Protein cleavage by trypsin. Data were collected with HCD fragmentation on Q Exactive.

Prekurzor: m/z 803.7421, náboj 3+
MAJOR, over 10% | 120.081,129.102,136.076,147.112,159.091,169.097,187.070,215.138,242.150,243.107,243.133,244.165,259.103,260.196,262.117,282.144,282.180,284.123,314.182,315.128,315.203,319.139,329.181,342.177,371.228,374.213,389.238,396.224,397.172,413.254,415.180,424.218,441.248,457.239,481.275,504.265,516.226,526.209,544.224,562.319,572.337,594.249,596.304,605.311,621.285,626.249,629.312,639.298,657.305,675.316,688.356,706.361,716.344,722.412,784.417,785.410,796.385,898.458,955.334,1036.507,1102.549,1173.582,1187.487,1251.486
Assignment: VGGQVPALAQDAEAGFNPDASVAPK
Probability: 90%
Other possibilities: none in contention
Formula: C105H165N29O36 | Calculated monoisotopic mass: 2408.1972 Da | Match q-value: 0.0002 | Order not shown by the fragments: V1-Q4, P6-L8, A9-E13, G15-F16, P18-D19, A20-V22
Explained peaks: 120.081 [immonium F], 784.417 [y8], 342.177 [b4], 244.165 [y2], 441.248 [b5], 1102.549 [y11], 596.304 [internal PALAQD], 243.107 [internal GGQ], 722.412 [b8], 396.224 [internal QVPA], 315.203 [y3], 242.150 [y5-H2O^2], 129.102 [a2], 329.181 [internal ASVA], 898.458 [y9], 147.112 [y1], 572.337 [y6], 424.218 [b5-NH3], 1173.582 [y12], 284.123 [internal PDA], 481.275 [internal PALAQ], 282.180 [internal PAL], 315.128 [internal AQD], 314.182 [a4], 319.139 [internal GFN]